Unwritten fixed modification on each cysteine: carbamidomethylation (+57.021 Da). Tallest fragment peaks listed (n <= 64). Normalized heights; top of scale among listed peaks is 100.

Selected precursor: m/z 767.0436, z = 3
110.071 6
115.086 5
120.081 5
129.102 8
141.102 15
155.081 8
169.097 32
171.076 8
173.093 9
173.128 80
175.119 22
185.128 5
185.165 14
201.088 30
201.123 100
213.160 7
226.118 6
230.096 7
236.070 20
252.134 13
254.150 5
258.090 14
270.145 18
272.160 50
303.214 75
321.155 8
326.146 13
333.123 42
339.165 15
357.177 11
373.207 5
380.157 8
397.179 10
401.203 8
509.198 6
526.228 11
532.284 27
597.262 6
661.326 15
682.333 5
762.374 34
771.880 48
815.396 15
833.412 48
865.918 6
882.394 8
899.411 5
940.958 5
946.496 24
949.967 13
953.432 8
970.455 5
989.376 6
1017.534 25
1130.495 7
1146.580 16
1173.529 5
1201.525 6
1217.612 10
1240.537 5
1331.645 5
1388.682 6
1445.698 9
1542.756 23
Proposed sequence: SLAEPATSPGGNAEALATEGGDKR (99%)
Chemical formula: C94H155N29O38
Error: +0.1 ppm
Matched intensity: 77%
Precursor neutral mass: 2298.109 Da
Annotation: 141.102 (int PA-CO) | 155.081 (int PG) | 169.097 (int PA) | 173.093 (int AT) | 173.128 (a2) | 175.119 (y1) | 185.128 (int LA) | 201.088 (int AE) | 201.123 (b2) | 252.134 (int PAT-H2O) | 254.150 (b3-H2O) | 270.145 (int PAT) | 272.160 (b3) | 303.214 (y2) | 326.146 (int PGGN) | 357.177 (int PATS) | 373.207 (a4) | 401.203 (b4) | 526.228 (int PGGNAE) | 532.284 (y5) | 661.326 (y6) | 762.374 (y7) | 771.880 (y16++) | 815.396 (y17++) | 833.412 (y8) | 865.918 (y18++) | 940.958 (y20-H2O++) | 946.496 (y9) | 949.967 (y20++) | 1017.534 (y10) | 1146.580 (y11) | 1217.612 (y12) | 1331.645 (y13) | 1388.682 (y14) | 1445.698 (y15) | 1542.756 (y16)

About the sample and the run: Conditions of this sample: run type: standard. Precursor fragmentation: HCD. The peptides are synthetic standards.